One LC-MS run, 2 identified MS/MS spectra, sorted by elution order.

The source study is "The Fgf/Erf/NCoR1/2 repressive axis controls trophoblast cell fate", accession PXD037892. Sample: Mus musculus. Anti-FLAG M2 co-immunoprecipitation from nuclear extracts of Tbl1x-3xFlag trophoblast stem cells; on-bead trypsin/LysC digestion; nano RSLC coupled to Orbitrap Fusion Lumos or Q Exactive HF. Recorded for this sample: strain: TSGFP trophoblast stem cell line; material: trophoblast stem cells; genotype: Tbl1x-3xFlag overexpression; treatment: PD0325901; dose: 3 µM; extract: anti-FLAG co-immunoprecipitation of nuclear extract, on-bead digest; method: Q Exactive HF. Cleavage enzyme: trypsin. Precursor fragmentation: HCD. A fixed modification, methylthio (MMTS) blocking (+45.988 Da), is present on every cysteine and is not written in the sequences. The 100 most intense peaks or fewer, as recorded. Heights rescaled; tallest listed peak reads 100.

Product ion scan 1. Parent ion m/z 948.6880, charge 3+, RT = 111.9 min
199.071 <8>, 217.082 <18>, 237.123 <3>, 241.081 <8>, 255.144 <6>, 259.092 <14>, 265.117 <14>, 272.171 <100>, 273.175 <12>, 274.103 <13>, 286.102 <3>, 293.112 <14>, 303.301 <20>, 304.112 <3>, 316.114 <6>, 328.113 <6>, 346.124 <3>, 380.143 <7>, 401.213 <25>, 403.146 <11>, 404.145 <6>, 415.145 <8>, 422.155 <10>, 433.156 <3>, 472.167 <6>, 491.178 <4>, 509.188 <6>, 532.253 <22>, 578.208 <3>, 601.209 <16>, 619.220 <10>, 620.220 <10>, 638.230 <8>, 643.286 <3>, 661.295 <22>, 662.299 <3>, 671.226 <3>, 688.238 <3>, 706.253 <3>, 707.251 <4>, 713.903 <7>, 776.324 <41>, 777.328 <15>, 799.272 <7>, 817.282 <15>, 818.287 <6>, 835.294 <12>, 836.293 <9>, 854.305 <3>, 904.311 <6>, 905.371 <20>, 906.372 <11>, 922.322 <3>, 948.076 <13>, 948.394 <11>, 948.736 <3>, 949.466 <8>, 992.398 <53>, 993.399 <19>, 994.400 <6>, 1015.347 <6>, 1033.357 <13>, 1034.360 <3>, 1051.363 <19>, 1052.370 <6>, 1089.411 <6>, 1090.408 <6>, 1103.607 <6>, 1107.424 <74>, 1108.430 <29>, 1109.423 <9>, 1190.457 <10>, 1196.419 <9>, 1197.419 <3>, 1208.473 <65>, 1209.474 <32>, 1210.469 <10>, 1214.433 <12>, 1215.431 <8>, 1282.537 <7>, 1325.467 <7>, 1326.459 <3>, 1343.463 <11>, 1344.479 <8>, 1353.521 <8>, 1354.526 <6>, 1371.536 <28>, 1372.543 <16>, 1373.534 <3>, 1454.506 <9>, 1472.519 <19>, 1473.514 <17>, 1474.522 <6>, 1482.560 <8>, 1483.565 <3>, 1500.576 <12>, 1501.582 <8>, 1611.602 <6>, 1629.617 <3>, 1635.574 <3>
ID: SGEESESESEYEEYTDSEDEMEPR as its M+1 isotope
ID confidence: very high, 98%
Mods: none; Matched intensity: 89%; Bonds covered: 19 of 23; Precursor neutral mass: 2843.042 Da (M+1 peak)
Peak assignments: 199.071 int ES-H2O, 217.082 int ES, 237.123 int YT-CO, 241.081 int EE-H2O, 255.144 y2-NH3, 259.092 int EE, 265.117 int YT, 272.171 y2, 273.175 y2 iso1, 274.103 b3, 286.102 int SES-H2O, 293.112 int EY, 304.112 int SES, 316.114 int GEE, 328.113 int EES-H2O, 346.124 int EES, 380.143 int SEY, 401.213 y3, 403.146 b4, 404.145 int EYE-H2O, 422.155 int EYE, 433.156 int ESES, 472.167 b5-H2O, 509.188 int ESEY, 532.253 y4, 601.209 b6-H2O, 619.220 b6, 620.220 b6 iso1, 643.286 y5-H2O, 661.295 y5, 662.299 y5 iso1, 688.238 b7-H2O, 706.253 b7, 707.251 b7 iso1, 776.324 y6, 777.328 y6 iso1, 817.282 b8-H2O, 818.287 b8-H2O iso1, 835.294 b8, 836.293 b8 iso1, 904.311 b9-H2O, 905.371 y7, 906.372 y7 iso1, 922.322 b9, 992.398 y8, 993.399 y8 iso1, 994.400 y8 iso2, 1033.357 b10-H2O, 1034.360 b10-H2O iso1, 1051.363 b10, 1052.370 b10 iso1, 1089.411 y9-H2O, 1090.408 y9-H2O iso1, 1107.424 y9, 1108.430 y9 iso1, 1109.423 y9 iso2, 1190.457 y10-H2O, 1196.419 b11-H2O, 1197.419 b11-H2O iso1, 1208.473 y10, 1209.474 y10 iso1, 1210.469 y10 iso2, 1214.433 b11, 1215.431 b11 iso1, 1325.467 b12-H2O, 1343.463 b12, 1353.521 y11-H2O, 1354.526 y11-H2O iso1, 1371.536 y11, 1372.543 y11 iso1, 1454.506 b13-H2O, 1472.519 b13, 1473.514 b13 iso1, 1474.522 b13 iso2, 1482.560 y12-H2O, 1483.565 y12-H2O iso1, 1500.576 y12, 1501.582 y12 iso1, 1611.602 y13-H2O, 1629.617 y13, 1635.574 b14

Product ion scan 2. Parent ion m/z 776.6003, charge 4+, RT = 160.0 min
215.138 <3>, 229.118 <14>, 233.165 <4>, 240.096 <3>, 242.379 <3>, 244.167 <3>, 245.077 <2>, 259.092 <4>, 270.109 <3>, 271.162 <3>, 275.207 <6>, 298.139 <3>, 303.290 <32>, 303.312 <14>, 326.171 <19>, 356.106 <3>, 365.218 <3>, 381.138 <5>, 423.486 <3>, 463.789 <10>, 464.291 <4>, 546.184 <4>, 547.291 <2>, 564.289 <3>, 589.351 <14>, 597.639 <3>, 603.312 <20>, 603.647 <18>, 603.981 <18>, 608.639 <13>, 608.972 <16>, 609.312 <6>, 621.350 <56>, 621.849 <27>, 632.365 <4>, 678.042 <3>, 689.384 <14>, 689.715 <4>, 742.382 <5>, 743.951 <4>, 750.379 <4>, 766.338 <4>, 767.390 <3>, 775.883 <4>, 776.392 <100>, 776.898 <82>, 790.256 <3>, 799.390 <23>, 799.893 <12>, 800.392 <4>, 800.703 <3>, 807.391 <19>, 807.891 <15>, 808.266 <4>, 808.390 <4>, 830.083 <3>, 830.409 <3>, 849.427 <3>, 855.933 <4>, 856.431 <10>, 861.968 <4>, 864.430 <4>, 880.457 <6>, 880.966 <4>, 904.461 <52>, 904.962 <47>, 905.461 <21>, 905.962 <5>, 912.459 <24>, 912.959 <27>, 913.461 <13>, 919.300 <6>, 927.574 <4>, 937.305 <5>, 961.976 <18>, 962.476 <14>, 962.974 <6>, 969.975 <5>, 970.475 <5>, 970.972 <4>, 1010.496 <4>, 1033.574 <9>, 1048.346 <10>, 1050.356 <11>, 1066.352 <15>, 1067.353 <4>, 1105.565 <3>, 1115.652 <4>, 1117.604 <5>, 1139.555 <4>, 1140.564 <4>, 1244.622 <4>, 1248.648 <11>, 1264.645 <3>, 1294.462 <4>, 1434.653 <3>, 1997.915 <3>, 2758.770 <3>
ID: EGTEM[+15.9949]EDEELDPLDAYMEEVKEEVKK as its M+2 isotope
ID confidence: high, 90%
Mods: oxidation on M5; Matched intensity: 35%; Bonds covered: 11 of 25; Precursor neutral mass: 3102.372 Da (M+2 peak)
Peak assignments: 270.109 b3-H2O, 275.207 y2, 326.171 int LDP, 546.184 b5-H2O, 603.312 y15(3+), 603.647 y15(3+) iso1, 603.981 y15(3+) iso2, 632.365 y5, 790.256 b7-H2O, 799.390 y13(2+), 799.893 y13(2+) iso1, 800.392 y13(2+) iso2, 808.266 b7, 855.933 y14(2+), 856.431 y14(2+) iso1, 904.461 y15(2+), 904.962 y15(2+) iso1, 905.461 y15(2+) iso2, 905.962 y15(2+) iso3, 919.300 b8-H2O, 937.305 b8, 961.976 y16(2+), 962.476 y16(2+) iso1, 962.974 y16(2+) iso2, 1048.346 b9-H2O, 1066.352 b9, 1067.353 b9 iso1, 1117.604 y9, 1248.648 y10, 1294.462 b11